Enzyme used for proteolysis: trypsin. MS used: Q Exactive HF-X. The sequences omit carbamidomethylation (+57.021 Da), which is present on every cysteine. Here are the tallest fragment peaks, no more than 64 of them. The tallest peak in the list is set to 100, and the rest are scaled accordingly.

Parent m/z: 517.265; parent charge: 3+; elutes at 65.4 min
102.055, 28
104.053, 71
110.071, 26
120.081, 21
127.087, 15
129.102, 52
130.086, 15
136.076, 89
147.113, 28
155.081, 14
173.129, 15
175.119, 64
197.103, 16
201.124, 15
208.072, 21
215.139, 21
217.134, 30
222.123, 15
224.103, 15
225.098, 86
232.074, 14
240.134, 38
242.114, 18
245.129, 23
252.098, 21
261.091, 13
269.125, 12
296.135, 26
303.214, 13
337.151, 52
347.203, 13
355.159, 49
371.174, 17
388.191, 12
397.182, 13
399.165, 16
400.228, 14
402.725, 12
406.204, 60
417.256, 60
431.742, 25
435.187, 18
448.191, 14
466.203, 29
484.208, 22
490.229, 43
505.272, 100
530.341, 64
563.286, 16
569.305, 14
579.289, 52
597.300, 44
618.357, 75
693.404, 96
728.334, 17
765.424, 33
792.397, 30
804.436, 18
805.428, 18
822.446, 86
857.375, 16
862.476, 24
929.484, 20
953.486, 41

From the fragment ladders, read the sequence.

The precursor appears at m/z 517.265 with charge 3+; its neutral mass is 1548.773 Da.

y fragments, read from the C-terminus, starting with one water and one proton (19.018):
y1 175.119: +156.101 = R
y2 303.214: +128.095 = K
y3 417.256: +114.042 = N
y4 530.341: +113.085 = L/I
y5 693.404: +163.063 = Y
y6 822.446: +129.042 = E
y7 953.486: +131.040 = M
MH+ exceeds the last y ion by 596.29, corresponding to a gap of unknown composition

b ladder from the N-terminus, baseline proton = 1.007:
b2 225.098: +224.091 = a gap consistent with H + S
b3 296.135: +71.037 = A
b4 397.182: +101.047 = T
b5 484.208: +87.026 = S
b6 597.300: +113.092 = L/I
b7 728.334: +131.034 = M
b8 857.375: +129.041 = E

These singly charged ions give only part of the sequence: <224.091>ATSLMEYLNKR. L = Leu or Ile.

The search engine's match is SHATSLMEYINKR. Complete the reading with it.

- SH: calculated 224.091, observed 224.091
Its calculated mass is 1548.772 Da, and the precursor gives 1548.773.

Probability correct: 0.99
Ion assignments:
y5: 693.404
Imm-Y: 136.076
y6: 822.446
b2: 225.098
Imm-M: 104.053
y4: 530.341
y1: 175.119
y3: 417.256
b6-H2O: 579.289
b6: 597.300
y7: 953.486
b5-H2O: 466.203
Imm-E: 102.055
b3: 296.135
Imm-H: 110.071
b5: 484.208
y6-NH3: 805.428
y6-H2O: 804.436
b7: 728.334
a2: 197.103
b8: 857.375
internal SL: 201.124
internal SL-CO: 173.129
a6: 569.305
y3-NH3: 400.228
y5++: 347.203
y2: 303.214
b4: 397.182
internal ME: 261.091
y6-H2O++: 402.725